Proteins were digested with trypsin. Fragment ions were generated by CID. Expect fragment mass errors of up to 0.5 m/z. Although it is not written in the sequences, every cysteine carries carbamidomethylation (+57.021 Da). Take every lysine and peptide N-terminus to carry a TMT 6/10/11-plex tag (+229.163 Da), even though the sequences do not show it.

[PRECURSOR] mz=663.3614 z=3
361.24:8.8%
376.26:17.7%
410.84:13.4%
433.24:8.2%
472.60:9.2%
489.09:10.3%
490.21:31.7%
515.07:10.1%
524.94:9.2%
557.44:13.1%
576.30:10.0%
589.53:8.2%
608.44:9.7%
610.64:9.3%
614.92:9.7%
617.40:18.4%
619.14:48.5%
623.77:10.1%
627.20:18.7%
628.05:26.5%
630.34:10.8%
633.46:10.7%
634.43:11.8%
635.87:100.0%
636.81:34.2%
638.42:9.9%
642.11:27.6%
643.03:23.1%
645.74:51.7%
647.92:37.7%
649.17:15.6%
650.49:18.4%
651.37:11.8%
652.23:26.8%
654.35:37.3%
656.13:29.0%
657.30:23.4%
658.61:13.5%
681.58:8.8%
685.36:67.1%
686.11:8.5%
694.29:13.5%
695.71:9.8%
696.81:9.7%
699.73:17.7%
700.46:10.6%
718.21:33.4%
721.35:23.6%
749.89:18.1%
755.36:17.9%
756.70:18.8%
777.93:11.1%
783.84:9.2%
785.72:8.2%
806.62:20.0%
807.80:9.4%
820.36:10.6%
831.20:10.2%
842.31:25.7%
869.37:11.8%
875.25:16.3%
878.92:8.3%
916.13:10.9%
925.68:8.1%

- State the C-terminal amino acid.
  Arginine (R).

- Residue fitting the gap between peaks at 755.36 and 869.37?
  Measured gap 114.01 versus residue mass 114.04: a match to asparagine (N).

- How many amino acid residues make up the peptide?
  15 amino acid residues.

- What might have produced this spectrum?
  LVTLVNCQLVEEEGR (prob. 99%)

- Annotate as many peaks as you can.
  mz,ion
635.87,b9 2+
685.36,b10 2+
619.14,y5
718.21,y6
490.21,y4
617.40,y10 2+
749.89,b11 2+
755.36,b5
869.37,b6
831.20,y7
361.24,y3
878.92,b13 2+

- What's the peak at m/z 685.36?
  Ion: b10 2+. m/z: 685.36. Corresponds to the first 10 residues (LVTLVNCQLV), charge 2+.

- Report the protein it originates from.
  Roquin-2 (Rc3h2, P0C090), residues 134 to 148.